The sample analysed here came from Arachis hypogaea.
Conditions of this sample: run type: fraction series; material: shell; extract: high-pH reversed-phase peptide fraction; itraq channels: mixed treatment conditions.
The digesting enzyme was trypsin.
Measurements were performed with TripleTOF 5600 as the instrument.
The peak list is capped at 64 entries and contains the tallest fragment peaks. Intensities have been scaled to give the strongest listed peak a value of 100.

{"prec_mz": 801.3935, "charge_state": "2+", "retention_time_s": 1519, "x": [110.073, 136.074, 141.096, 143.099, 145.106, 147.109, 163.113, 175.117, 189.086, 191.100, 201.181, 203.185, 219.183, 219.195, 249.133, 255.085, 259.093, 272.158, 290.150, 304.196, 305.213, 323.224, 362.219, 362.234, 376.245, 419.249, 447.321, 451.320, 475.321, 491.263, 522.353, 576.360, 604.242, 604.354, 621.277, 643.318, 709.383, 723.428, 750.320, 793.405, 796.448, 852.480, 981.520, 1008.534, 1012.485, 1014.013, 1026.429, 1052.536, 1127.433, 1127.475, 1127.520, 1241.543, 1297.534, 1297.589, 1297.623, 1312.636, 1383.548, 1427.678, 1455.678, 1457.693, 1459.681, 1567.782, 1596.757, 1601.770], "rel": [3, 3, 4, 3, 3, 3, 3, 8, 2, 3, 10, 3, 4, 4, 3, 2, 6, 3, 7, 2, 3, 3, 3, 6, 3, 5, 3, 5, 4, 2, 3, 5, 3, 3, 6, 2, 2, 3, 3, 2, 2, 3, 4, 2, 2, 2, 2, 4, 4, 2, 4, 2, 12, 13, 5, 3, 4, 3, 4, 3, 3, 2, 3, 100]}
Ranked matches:
  (+304.21)-GLTFEEAMEDR, confident
Formula: C61[13C]7H108N17[15N]O24S | Monoisotopic mass: 1600.7710 Da | Cleavages seen: 9 of 10 | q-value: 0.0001 | Order not shown by the fragments: M8-E9
Annotated peaks:
m/z 175.117: y1
m/z 290.150: y2
m/z 621.277: y5
m/z 750.320: y6
m/z 1026.429: y8
m/z 1127.475: y9
m/z 362.234: b1
m/z 475.321: b2
m/z 576.360: b3
m/z 723.428: b4
m/z 852.480: b5
m/z 981.520: b6
m/z 1052.536: b7
m/z 1312.636: b9
m/z 1427.678: b10
m/z 604.242: y5-NH3
m/z 447.321: a2
m/z 305.213: cleaved tag